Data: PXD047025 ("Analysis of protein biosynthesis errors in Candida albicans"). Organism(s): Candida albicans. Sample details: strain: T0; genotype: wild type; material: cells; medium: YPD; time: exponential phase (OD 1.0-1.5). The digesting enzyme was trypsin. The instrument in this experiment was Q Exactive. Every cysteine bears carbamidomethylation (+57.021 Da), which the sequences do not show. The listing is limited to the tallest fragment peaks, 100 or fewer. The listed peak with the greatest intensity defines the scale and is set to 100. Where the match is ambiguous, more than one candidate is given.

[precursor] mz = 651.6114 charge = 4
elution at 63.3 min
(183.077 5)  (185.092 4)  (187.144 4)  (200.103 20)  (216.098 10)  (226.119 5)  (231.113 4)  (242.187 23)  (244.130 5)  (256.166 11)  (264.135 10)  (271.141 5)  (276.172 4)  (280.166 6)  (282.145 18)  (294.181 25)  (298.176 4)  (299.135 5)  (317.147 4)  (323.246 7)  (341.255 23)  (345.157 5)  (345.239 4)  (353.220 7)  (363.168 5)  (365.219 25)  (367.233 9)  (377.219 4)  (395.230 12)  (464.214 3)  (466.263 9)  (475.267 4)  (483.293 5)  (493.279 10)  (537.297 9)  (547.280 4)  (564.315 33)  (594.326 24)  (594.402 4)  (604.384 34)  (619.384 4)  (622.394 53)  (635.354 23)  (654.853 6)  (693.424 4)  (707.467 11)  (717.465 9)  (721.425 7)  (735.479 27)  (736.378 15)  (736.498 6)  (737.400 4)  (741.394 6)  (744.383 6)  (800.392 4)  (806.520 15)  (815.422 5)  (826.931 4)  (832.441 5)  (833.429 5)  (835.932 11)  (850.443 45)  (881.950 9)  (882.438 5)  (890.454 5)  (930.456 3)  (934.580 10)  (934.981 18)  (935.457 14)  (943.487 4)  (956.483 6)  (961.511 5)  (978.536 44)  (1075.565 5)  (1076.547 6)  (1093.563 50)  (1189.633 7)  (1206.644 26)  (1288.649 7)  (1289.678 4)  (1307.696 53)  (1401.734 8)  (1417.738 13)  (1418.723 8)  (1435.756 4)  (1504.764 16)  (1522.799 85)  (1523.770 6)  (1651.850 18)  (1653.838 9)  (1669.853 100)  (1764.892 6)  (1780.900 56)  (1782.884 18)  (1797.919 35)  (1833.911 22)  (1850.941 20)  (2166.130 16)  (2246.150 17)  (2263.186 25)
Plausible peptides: {"LKVPPSIAQFSQTLDKNTAAQAFK": "99%"}
Formula: C118H191N31O35
Theoretical neutral mass: 2602.4119 Da
Intensity explained: 81%
Cleavages seen: 19 of 23
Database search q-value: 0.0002
Observed mass: 2602.416 Da
Peak identities: 294.181 y2 | 365.219 y3 | 493.279 y4 | 564.315 y5 | 635.354 y6 | 850.443 y8 | 978.536 y9 | 1093.563 y10 | 547.280 y10^2 | 1206.644 y11 | 1307.696 y12 | 1435.756 y13 | 1522.799 y14 | 1669.853 y15 | 1797.919 y16 | 934.981 y17^2 | 2166.130 y20 | 2263.186 y21 | 242.187 b2 | 341.255 b3 | 622.394 b6 | 735.479 b7 | 806.520 b8 | 934.580 b9 | 276.172 y2-H2O | 475.267 y4-H2O | 832.441 y8-H2O | 833.429 y8-NH3 | 961.511 y9-NH3 | 1075.565 y10-H2O | 1076.547 y10-NH3 | 1189.633 y11-NH3 | 1289.678 y12-H2O | 1417.738 y13-H2O | 1418.723 y13-NH3 | 1504.764 y14-H2O | 1651.850 y15-H2O | 826.931 y15-NH3^2 | 1780.900 y16-NH3 | 890.454 y16-H2O^2 | 1850.941 y17-H2O | 2246.150 y21-NH3 | 323.246 b3-H2O | 604.384 b6-H2O | 717.465 b7-H2O | 594.402 a6 | 185.092 PS internal | 200.103 AQ internal | 216.098 SQ internal | 244.130 DK internal | 264.135 PPS-H2O internal | 271.141 AAQ internal | 280.166 PSI-H2O internal | 282.145 PPS internal | 298.176 PSI internal | 299.135 SQT-H2O internal | 317.147 SQT internal | 345.157 QFS-H2O internal | 363.168 QFS internal | 395.230 PPSI internal | 464.214 FSQT internal | 594.326 PPSIAQ internal